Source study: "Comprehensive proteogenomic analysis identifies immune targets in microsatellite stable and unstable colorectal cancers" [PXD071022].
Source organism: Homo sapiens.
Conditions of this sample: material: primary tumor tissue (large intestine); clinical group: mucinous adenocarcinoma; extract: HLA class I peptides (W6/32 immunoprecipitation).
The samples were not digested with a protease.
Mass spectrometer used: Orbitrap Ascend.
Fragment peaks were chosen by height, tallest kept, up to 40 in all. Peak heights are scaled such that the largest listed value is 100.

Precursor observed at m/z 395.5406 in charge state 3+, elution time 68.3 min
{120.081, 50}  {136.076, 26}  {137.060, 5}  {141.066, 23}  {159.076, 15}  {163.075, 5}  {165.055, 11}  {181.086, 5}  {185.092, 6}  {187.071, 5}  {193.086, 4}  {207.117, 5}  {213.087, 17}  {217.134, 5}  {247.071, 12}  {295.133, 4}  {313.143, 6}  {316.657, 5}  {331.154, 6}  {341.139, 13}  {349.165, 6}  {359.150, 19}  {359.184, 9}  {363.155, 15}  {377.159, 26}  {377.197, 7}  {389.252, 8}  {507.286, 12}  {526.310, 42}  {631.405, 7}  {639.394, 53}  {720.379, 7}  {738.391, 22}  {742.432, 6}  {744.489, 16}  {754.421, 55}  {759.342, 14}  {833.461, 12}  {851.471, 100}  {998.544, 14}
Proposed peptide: GEFPDLHRTI (99%)
Error: +1.2 ppm; Matched intensity: 57%; Backbone bonds with an ion: 6 of 9
Fragment matches:
{120.081, 50}(F immonium)  {136.076, 26}(n/a)  {137.060, 5}(n/a)  {141.066, 23}(n/a)  {159.076, 15}(a2)  {163.075, 5}(n/a)  {165.055, 11}(n/a)  {181.086, 5}(n/a)  {185.092, 6}(PD-CO internal)  {187.071, 5}(b2)  {193.086, 4}(n/a)  {207.117, 5}(n/a)  {213.087, 17}(PD internal)  {217.134, 5}(n/a)  {247.071, 12}(n/a)  {295.133, 4}(n/a)  {313.143, 6}(n/a)  {316.657, 5}(n/a)  {331.154, 6}(n/a)  {341.139, 13}(n/a)  {349.165, 6}(n/a)  {359.150, 19}(n/a)  {359.184, 9}(n/a)  {363.155, 15}(n/a)  {377.159, 26}(n/a)  {377.197, 7}(n/a)  {389.252, 8}(y3)  {507.286, 12}(n/a)  {526.310, 42}(y4)  {631.405, 7}(n/a)  {639.394, 53}(y5)  {720.379, 7}(PDLHRT internal)  {738.391, 22}(n/a)  {742.432, 6}(n/a)  {744.489, 16}(n/a)  {754.421, 55}(y6)  {759.342, 14}(n/a)  {833.461, 12}(y7-H2O)  {851.471, 100}(y7)  {998.544, 14}(y8)